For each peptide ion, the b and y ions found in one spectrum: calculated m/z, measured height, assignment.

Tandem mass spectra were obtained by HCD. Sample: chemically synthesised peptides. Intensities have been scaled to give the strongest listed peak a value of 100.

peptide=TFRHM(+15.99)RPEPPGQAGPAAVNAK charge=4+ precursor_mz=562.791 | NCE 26
147.113 ... 2% y1
218.150 ... 1% y2
332.193 ... 5% y3
335.698 ... 65% y7(2+)
364.208 ... 17% y8(2+)
390.194 ... 8% b9(3+)
399.727 ... 2% y9(2+)
422.545 ... 2% b10(3+)
423.214 ... 1% b6(2+)
431.261 ... 7% y4
441.552 ... 5% b11(3+)
484.238 ... 28% b12(3+)
502.298 ... 16% y5
507.918 ... 17% b13(3+)
526.925 ... 7% b14(3+)
536.261 ... 9% b8(2+)
573.336 ... 19% y6
584.788 ... 11% b9(2+)
661.825 ... 44% b11(2+)
670.388 ... 57% y7
725.854 ... 100% b12(2+)
727.410 ... 27% y8
761.373 ... 27% b13(2+)
789.883 ... 71% b14(2+)
798.447 ... 14% y9
1071.515 ... 1% b8

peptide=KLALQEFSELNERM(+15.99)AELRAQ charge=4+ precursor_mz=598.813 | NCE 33
147.076 ... 52% y1
218.114 ... 12% y2
242.186 ... 12% b2
277.687 ... 15% b5(2+)
313.223 ... 26% b3
342.208 ... 9% b6(2+)
344.193 ... 1% y6(2+)
374.215 ... 8% y3
426.307 ... 53% b4
449.566 ... 1% y11(3+)
459.258 ... 7% b8(2+)
487.299 ... 50% y4
495.761 ... 17% y8(2+)
523.779 ... 1% b9(2+)
554.366 ... 34% b5
560.282 ... 21% y9(2+)
569.291 ... 1% b14(3+)
616.341 ... 10% y5
617.304 ... 80% y10(2+)
673.846 ... 78% y11(2+)
683.409 ... 81% b6
687.378 ... 9% y6
738.367 ... 45% y12(2+)
755.383 ... 3% y19(3+)
781.883 ... 100% y13(2+)
830.477 ... 11% b7
834.414 ... 7% y7
855.417 ... 21% y14(2+)
888.951 ... 4% b15(2+)
917.509 ... 5% b8
919.939 ... 9% y15(2+)
1046.552 ... 8% b9

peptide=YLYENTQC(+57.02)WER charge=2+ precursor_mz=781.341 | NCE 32
175.119 ... 19% y1
277.155 ... 51% b2
304.162 ... 10% y2
440.218 ... 5% b3
490.241 ... 12% y3
569.261 ... 3% b4
643.267 ... 2% y9(2+)
650.271 ... 26% y4
778.330 ... 22% y5
879.378 ... 29% y6
993.421 ... 66% y7
1122.463 ... 67% y8
1285.527 ... 100% y9
1398.611 ... 6% y10

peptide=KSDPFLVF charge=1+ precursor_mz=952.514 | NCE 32
216.134 ... 4% b2
265.155 ... 5% y2
331.161 ... 64% b3
378.239 ... 3% y3
428.214 ... 5% b4
525.307 ... 4% y4
575.282 ... 33% b5
622.360 ... 40% y5
688.366 ... 89% b6
737.387 ... 3% y6
787.435 ... 100% b7

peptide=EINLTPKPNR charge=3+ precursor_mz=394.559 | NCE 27
175.119 ... 14% y1
243.134 ... 19% b2
257.658 ... 13% y4(2+)
306.185 ... 51% y5(2+)
356.709 ... 100% y6(2+)
386.215 ... 61% y3
413.251 ... 13% y7(2+)
470.272 ... 71% y8(2+)
514.310 ... 16% y4
526.814 ... 9% y9(2+)
611.362 ... 70% y5
712.410 ... 15% y6
825.494 ... 3% y7

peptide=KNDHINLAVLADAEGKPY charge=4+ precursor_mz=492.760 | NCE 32
182.081 ... 9% y1
243.145 ... 1% b2
279.134 ... 87% y2
302.831 ... 1% b8(3+)
332.669 ... 5% y6(2+)
358.172 ... 1% b3
361.683 ... 9% b6(2+)
373.549 ... 1% b10(3+)
390.182 ... 1% y7(2+)
407.229 ... 4% y3
418.225 ... 24% b7(2+)
453.743 ... 100% b8(2+)
459.249 ... 1% b13(3+)
464.250 ... 40% y4
482.243 ... 1% y9(2+)
503.277 ... 92% b9(2+)
559.819 ... 24% b10(2+)
593.293 ... 19% y5
595.338 ... 7% b11(2+)
608.315 ... 3% b5
652.852 ... 8% b12(2+)
664.330 ... 8% y6
688.370 ... 1% b13(2+)
779.357 ... 6% y7
835.442 ... 3% b7
845.450 ... 1% b16(2+)
906.479 ... 13% b8
1005.548 ... 14% b9
1118.632 ... 1% b10

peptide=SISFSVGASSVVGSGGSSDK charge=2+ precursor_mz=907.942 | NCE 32
147.113 ... 5% y1
201.123 ... 21% b2
262.140 ... 2% y2
288.155 ... 16% b3
349.172 ... 6% y3
435.224 ... 2% b4
436.204 ... 7% y4
490.238 ... 4% y11(2+)
493.225 ... 7% y5
522.256 ... 4% b5
550.247 ... 19% y6
621.324 ... 1% b6
637.279 ... 15% y7
694.300 ... 68% y8
793.369 ... 47% y9
892.437 ... 17% y10
979.469 ... 26% y11
1066.501 ... 41% y12
1137.538 ... 18% y13
1194.560 ... 100% y14
1293.628 ... 21% y15
1380.660 ... 22% y16
1527.729 ... 2% y17
1614.761 ... 2% y18

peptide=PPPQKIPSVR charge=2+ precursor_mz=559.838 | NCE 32
175.119 ... 6% y1
195.113 ... 6% b2
361.219 ... 1% y3
414.259 ... 1% y7(2+)
420.224 ... 1% b4
458.272 ... 10% y4
462.785 ... 30% y8(2+)
511.311 ... 100% y9(2+)
548.319 ... 1% b5
571.356 ... 6% y5
699.451 ... 9% y6
827.510 ... 4% y7
924.562 ... 28% y8
944.556 ... 1% b9
1021.615 ... 4% y9

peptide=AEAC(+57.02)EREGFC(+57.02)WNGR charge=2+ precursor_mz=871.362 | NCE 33
175.119 ... 19% y1
201.087 ... 28% b2
232.140 ... 10% y2
272.124 ... 9% b3
346.183 ... 14% y3
532.263 ... 12% y4
591.267 ... 39% y9(2+)
655.788 ... 7% y10(2+)
692.293 ... 13% y5
717.298 ... 9% b6
771.322 ... 100% y12(2+)
839.362 ... 13% y6
846.341 ... 8% b7
896.383 ... 42% y7
903.362 ... 7% b8
1025.426 ... 33% y8
1050.431 ... 11% b9
1210.462 ... 15% b10
1396.541 ... 6% b11
1510.584 ... 8% b12

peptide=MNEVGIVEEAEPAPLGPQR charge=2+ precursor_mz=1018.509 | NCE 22
175.119 ... 4% y1
246.091 ... 6% b2
375.133 ... 16% b3
400.230 ... 6% y3
457.252 ... 15% y4
474.202 ... 14% b4
531.223 ... 7% b5
644.307 ... 20% b6
667.389 ... 40% y6
738.426 ... 3% y7
743.376 ... 12% b7
781.912 ... 3% y15(2+)
831.446 ... 7% y16(2+)
835.478 ... 100% y8
872.418 ... 9% b8
964.521 ... 33% y9
1001.461 ... 10% b9
1035.558 ... 26% y10
1072.498 ... 17% b10
1164.601 ... 25% y11
1201.541 ... 36% b11
1293.643 ... 54% y12
1369.630 ... 13% b13
1392.712 ... 57% y13
1505.796 ... 6% y14
1562.817 ... 32% y15
1579.767 ... 9% b15
1636.789 ... 3% b16
1661.886 ... 6% y16
1861.900 ... 2% b18